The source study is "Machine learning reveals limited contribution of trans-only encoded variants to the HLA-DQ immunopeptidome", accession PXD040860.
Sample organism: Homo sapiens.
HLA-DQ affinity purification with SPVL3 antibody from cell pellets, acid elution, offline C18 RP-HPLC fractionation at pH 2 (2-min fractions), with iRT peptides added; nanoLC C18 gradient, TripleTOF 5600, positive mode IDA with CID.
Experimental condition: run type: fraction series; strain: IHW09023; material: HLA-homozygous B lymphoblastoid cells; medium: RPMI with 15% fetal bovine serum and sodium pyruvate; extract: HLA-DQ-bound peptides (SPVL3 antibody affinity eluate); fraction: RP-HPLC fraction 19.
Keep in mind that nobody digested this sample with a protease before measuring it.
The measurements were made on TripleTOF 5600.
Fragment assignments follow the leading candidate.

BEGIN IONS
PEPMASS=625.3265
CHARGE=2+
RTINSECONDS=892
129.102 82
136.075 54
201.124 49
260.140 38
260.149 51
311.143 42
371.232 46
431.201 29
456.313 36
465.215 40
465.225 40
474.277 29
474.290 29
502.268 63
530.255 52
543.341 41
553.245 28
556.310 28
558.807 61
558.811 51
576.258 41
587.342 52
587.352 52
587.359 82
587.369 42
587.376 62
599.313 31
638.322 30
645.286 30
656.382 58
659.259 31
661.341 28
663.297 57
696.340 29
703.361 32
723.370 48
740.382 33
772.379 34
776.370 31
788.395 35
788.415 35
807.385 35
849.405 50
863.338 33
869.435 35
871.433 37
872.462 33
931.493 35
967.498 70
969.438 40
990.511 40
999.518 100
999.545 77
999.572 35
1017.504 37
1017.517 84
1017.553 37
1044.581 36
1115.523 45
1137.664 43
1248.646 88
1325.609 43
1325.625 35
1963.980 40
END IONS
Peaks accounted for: 576.26 is y5, 663.30 is y6 +S, 776.37 is y7 +L, 990.51 is y9 +TI, 260.14 is b2 +MK, 474.28 is b4 +TI, 587.36 is b5 +L, 788.42 is b7 +SN, 1017.55 is b9 +QT, 558.81 is b10++ +V, 645.29 is y6-H2O, 871.43 is y8-H2O, 872.46 is y8-NH3, 656.38 is b6-H2O, 999.52 is b9-H2O, 456.31 is internal-KTIL
Top hit: MKTILSNQTVD (almost certain, 99%)
PTMs: none
Monoisotopic mass: 1248.6384 Da
Precursor mass error: +0.0 ppm
Matched intensity: 26%
Backbone bonds with an ion: 7 of 10
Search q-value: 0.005
Protein: Large ribosomal subunit protein uL6 (RPL9, P32969)
Residues: 1-11
Neutral mass: 1248.638 Da
Residues whose order the peaks leave open: M1-K2, T3-I4, Q8-T9